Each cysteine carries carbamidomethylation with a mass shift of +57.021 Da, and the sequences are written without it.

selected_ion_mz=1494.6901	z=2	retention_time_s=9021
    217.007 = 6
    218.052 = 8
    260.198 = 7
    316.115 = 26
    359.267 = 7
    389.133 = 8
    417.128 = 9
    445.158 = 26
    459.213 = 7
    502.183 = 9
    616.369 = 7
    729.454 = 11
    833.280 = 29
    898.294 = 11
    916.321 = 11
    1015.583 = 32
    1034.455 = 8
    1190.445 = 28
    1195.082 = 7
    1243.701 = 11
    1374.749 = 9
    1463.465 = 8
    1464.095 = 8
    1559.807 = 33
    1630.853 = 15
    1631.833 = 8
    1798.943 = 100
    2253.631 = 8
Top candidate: (+42.01)-SDAEGDDTTQQPAAGGAMDINTALQEVLK, 90%
Modified residues: acetylation on the N-terminus | Formula: C122H198N34O51S | Precursor mass error: -0.3 ppm | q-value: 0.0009 | Source protein: 40S ribosomal protein S12 (NEMVEDRAFT_v1g171532, A7SK96) | Protein positions: 2-30
Fragment matches:
- 260.198: y2
- 316.115: b3
- 359.267: y3
- 389.133: GDDT internal
- 417.128: EGDD internal
- 445.158: b4
- 502.183: b5
- 616.369: y5
- 729.454: y6
- 833.280: b8
- 916.321: b9-H2O
- 1015.583: y9
- 1190.445: b11
- 1243.701: y11
- 1559.807: y15
- 1630.853: y16
- 1798.943: y18

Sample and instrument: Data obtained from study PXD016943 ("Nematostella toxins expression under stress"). Sample organism: Nematostella vectensis. Sample details: material: whole polyps (3 females pooled); strain: North Carolina population; treatment: control (20 °C, normal conditions). Cleaved with trypsin. The instrument was Q Exactive, and the fragmentation method was HCD.